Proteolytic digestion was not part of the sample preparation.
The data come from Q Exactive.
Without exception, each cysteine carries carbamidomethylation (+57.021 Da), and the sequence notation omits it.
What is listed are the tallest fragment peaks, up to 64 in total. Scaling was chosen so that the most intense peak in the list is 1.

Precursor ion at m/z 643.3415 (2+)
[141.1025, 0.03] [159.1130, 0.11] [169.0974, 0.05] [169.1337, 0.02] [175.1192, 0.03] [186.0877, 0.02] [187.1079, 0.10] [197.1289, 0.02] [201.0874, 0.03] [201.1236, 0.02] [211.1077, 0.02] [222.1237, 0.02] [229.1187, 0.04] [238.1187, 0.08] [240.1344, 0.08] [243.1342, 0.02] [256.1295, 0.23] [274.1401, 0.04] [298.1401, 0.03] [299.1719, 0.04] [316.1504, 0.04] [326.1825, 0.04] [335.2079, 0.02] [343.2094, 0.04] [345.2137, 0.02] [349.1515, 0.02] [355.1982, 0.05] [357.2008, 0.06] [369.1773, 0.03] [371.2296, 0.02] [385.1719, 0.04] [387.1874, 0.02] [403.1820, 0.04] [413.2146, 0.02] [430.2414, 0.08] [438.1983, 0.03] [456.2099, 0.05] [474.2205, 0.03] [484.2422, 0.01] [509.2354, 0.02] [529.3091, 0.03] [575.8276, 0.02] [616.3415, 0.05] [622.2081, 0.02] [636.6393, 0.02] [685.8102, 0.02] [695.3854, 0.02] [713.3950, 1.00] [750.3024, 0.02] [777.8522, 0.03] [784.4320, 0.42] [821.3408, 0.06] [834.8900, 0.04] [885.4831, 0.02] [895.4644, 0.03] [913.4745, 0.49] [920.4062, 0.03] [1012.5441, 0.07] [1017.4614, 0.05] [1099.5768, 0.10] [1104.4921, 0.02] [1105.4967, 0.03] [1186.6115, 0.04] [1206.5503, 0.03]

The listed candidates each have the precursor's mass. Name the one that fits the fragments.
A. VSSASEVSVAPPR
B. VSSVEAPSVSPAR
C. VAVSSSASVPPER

Answer B: VSSVEAPSVSPAR.

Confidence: 0.99
Labelled peaks: a2+ 159.1130, b2-H2O+ 169.0974, y1+ 175.1192, b2+ 187.1079, EA internal 201.0874, VE-CO internal 201.1236, VE-H2O internal 211.1077, VE internal 229.1187, b3-H2O+ 256.1295, b3+ 274.1401, EAP internal 298.1401, SVE internal 316.1504, y3-NH3+ 326.1825, y3+ 343.2094, b4-H2O+ 355.1982, y7++ 357.2008, EAPS internal 385.1719, SVEA internal 387.1874, SSVE internal 403.1820, y4-NH3+ 413.2146, y4+ 430.2414, b5-H2O+ 484.2422, y5+ 529.3091, y6+ 616.3415, y7-H2O+ 695.3854, y7+ 713.3950, y8+ 784.4320, y9-H2O+ 895.4644, y9+ 913.4745, y10+ 1012.5441, y11+ 1099.5768, y12+ 1186.6115